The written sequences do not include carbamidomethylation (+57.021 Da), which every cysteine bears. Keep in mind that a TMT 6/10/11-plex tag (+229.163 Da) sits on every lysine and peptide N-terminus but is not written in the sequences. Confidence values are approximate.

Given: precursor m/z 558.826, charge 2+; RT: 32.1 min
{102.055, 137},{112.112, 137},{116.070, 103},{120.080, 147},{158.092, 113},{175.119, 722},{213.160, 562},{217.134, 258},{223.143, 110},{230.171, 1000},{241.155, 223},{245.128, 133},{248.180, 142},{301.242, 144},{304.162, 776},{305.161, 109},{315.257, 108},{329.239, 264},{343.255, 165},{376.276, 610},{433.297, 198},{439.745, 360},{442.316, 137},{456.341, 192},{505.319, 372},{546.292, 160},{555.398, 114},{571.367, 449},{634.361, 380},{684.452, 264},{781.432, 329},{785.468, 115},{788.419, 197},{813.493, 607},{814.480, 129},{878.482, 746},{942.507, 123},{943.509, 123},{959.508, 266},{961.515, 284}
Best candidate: VLELEER - 0.98
Mods: only the fixed ones; Molecular formula: C46[13C]4H86N11[15N]O16; Cleavages seen: 5 of 6; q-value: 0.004; Protein: Janus kinase and microtubule interacting protein 1 (Jakmip1, D3Z4U5); Position in protein: 598-604; Organism: Mus musculus; Residues whose order the peaks leave open: L2-E3
Peak annotations:
* 175.119 = y1
* 304.162 = y2
* 546.292 = y4
* 788.419 = y6
* 329.239 = b1
* 571.367 = b3
* 684.452 = b4
* 813.493 = b5
* 158.092 = y1-17
* 301.242 = a1
* 102.055 = Imm-E
* 230.171 = intact tag

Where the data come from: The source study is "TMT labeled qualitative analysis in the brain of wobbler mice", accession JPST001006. Organism: Mus musculus. The study compares brain proteomes of wobbler mice, a model of amyotrophic lateral sclerosis (ALS), with wild-type littermates. Samples were TMT-labelled, pooled and fractionated at high pH; each run is one fraction of the pooled mixture. Enzymatic digestion was performed using trypsin. Instrument used: Q Exactive.